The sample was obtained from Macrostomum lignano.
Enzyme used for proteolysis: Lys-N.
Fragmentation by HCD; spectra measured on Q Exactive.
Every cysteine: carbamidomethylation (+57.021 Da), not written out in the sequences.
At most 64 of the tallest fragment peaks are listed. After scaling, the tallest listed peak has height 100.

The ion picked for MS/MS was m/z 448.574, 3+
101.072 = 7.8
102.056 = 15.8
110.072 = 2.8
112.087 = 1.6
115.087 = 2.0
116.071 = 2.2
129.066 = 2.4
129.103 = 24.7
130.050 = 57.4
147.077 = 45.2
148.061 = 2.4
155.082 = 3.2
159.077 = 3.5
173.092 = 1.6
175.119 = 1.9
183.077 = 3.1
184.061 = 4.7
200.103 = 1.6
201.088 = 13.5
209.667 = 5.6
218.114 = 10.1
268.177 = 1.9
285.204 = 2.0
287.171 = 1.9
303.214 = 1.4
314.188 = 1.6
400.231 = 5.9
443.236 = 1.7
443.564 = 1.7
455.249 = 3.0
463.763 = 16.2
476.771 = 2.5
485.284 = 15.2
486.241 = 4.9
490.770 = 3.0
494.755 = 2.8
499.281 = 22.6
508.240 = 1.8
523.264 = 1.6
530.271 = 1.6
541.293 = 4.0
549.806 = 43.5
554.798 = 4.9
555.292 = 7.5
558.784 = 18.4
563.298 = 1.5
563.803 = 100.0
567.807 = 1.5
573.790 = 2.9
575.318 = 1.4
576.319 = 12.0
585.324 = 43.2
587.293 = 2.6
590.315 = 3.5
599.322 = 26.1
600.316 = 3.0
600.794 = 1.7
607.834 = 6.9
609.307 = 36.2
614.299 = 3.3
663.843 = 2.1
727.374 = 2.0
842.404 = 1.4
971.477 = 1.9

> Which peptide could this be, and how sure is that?
KRDARIGEAEAQ, 0.99

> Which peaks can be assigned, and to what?
147.077 y1, 218.114 y2, 285.204 b2, 400.231 b3, 314.188 b5 2+, 463.763 b8 2+, 499.281 b9 2+, 563.803 b10 2+, 599.322 b11 2+, 129.066 y1-H2O, 130.050 y1-NH3, 200.103 y2-H2O, 201.088 y2-NH3, 268.177 b2-NH3, 455.249 b8-NH3 2+, 490.770 b9-NH3 2+, 554.798 b10-H2O 2+, 555.292 b10-NH3 2+, 590.315 b11-H2O 2+, 101.072 immonium Q, 102.056 immonium E, 112.087 immonium R-NH3